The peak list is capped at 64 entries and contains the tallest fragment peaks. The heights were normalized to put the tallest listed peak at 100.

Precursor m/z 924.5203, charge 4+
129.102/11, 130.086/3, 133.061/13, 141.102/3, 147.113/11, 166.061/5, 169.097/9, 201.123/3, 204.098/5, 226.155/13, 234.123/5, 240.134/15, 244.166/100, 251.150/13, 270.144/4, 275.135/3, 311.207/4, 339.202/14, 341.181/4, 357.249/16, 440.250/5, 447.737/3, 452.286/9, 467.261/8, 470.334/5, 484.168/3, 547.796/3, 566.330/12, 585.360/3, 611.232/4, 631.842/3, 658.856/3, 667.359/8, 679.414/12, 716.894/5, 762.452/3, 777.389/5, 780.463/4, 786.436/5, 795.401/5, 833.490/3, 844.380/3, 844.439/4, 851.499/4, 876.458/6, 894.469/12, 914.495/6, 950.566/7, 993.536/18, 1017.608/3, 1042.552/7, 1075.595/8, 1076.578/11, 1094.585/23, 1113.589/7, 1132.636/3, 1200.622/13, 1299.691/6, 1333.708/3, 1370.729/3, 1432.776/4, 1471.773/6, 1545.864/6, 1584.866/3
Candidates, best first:
1. IHPSTASTVVTPAAVLPGLAQVITAVSAQQNSN[+0.9840]LIPK - high, 90%
2. IHPSTASTVVTPAAVLPGLAQVITAVSAQQN[+0.9840]SNLIPK - very low, 5%
Too few site-determining ions to place the modification firmly.
Molecular formula: C164H276N44O52 | Mass error: +5.8 ppm | Backbone bonds with an ion: 23 of 36 | Precursor neutral mass: 3694.052 Da
What each peak is (first sequence): 129.102 [y1-H2O], 130.086 [y1-NH3], 141.102 [int(PA-CO)], 147.113 [y1], 169.097 [int(PA)], 201.123 [int(TV)], 226.155 [y2-H2O], 240.134 [int(PAA)], 244.166 [y2], 251.150 [b2], 270.144 [int(TPA)], 339.202 [int(PAAV)], 341.181 [int(TPAA)], 357.249 [y3], 447.737 [b9^2], 452.286 [int(PAAVL)], 467.261 [int(PGLAQ)], 470.334 [y4], 547.796 [b11^2], 566.330 [int(PGLAQV)], 585.360 [y5], 631.842 [b13^2], 667.359 [b14^2], 716.894 [b15^2], 777.389 [b8-H2O], 786.436 [y7], 795.401 [b8], 876.458 [b9-H2O], 894.469 [b9], 914.495 [y8], 993.536 [b10], 1042.552 [y9], 1075.595 [y21^2], 1076.578 [b11-H2O], 1094.585 [b11], 1113.589 [y10], 1200.622 [y11], 1299.691 [y12], 1333.708 [b14], 1370.729 [y13], 1432.776 [b15], 1471.773 [y14], 1545.864 [b16], 1584.866 [y15]

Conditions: Organism of origin: Homo sapiens. Experimental condition: strain: U2OS; material: cells; method: Q Exactive HF; fraction: F6. Cleavage enzyme: trypsin. Precursors were fragmented using HCD.